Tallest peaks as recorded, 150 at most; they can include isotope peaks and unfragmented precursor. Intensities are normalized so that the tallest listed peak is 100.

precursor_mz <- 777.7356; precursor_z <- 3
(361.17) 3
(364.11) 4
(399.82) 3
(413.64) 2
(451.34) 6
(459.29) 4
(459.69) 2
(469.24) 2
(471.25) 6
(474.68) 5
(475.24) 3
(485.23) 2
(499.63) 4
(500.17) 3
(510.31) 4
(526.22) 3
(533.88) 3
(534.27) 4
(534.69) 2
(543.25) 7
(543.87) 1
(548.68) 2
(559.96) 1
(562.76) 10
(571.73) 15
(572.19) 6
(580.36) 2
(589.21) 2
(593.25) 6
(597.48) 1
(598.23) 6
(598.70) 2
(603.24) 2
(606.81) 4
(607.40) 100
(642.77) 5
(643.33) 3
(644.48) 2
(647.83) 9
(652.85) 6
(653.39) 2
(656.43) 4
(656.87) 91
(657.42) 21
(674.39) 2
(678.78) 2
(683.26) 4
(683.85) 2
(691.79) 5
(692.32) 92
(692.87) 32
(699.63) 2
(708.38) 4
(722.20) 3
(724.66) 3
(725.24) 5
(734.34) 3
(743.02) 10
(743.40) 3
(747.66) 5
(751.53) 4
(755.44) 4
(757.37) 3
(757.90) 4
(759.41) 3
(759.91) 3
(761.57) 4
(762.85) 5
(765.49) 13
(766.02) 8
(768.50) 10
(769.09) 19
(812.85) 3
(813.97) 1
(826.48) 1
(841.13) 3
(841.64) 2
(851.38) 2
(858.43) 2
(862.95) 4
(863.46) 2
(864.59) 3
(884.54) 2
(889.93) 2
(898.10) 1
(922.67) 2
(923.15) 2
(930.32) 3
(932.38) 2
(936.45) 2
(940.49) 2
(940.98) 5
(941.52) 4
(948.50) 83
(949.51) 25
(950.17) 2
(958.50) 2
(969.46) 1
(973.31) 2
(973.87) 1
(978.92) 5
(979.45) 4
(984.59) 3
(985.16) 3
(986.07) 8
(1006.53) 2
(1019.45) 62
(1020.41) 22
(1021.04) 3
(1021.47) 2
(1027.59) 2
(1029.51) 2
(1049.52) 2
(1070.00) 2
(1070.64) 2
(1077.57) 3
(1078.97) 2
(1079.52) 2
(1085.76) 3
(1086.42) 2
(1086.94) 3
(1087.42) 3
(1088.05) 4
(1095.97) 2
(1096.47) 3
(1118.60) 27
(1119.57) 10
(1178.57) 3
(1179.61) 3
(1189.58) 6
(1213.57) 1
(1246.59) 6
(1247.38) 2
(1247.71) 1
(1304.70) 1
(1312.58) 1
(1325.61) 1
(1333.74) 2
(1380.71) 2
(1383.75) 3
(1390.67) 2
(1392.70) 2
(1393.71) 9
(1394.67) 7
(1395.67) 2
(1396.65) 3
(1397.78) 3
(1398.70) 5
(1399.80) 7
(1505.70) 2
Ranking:
1. [TMTpro]-VHADVDGSGAVAPEDFVSVR (very strong, 99%)
Mods: a TMTpro tag on the N-terminus
Chemical formula: C95[13C]7H160N26[15N]2O34
Mass error: +1.0 ppm
Intensity explained: 55%
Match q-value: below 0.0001
Source protein: Uncharacterized protein (KY5_7051, A0A291QK25)
Precursor neutral mass: 2330.185 Da
Order not fixed by the main ion series: V1-D6, G7-S8, P13-D15, F16-V17, S18-R20
Assigned peaks:
- 361.17: y3
- 607.40: y5
- 948.50: y8
- 1019.45: y9
- 1118.60: y10
- 1189.58: y11
- 1246.59: y12
- 1390.67: y14
- 941.52: b6
- 571.73: b9 2+
- 656.87: b11 2+
- 1383.75: b12
- 692.32: b12 2+
- 986.07: b17 2+
- 562.76: b9-H2O 2+
- 647.83: b11-H2O 2+
- 949.51: y8 M+1
- 1020.41: y9 M+1
- 1119.57: y10 M+1

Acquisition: The sample analysed here came from Streptomyces formicae. Recorded for this sample: material: whole-cell biomass; medium: SFM agar; time: 5 days growth. Proteolysis: trypsin. Instrument = Orbitrap Eclipse; fragmentation = CID. MS2 resolution: low (0.5 m/z tolerance).